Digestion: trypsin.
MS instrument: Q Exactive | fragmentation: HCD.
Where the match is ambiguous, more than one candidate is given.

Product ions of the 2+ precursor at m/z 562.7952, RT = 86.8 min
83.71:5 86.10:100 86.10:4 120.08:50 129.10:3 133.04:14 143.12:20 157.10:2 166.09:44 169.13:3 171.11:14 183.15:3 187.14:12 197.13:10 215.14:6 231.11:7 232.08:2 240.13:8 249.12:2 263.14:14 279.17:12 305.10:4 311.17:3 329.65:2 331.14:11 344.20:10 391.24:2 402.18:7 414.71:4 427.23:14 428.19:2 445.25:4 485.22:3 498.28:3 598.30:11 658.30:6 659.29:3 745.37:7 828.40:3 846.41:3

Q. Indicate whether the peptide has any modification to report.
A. Yes. To be listed: carbamidomethylation on C3.

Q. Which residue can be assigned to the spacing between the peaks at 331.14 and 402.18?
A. That is a gap of 71.04, so it matches alanine (A) (residue mass 71.04).

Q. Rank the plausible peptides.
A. GLC(cam)APVFTIF 99%

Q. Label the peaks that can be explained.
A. [(166.09, "y1"), (279.17, "y2"), (171.11, "b2"), (331.14, "b3"), (402.18, "b4"), (598.30, "b6"), (745.37, "b7"), (846.41, "b8"), (828.40, "b8-H2O"), (143.12, "a2"), (169.13, "PV-CO internal"), (187.14, "TI-CO internal"), (197.13, "PV internal"), (215.14, "TI internal"), (231.11, "FT-H2O internal"), (232.08, "C(cam)A internal"), (249.12, "FT internal"), (344.20, "PVF internal"), (445.25, "PVFT internal"), (86.10, "L/I immonium"), (120.08, "F immonium"), (133.04, "C(cam) immonium")]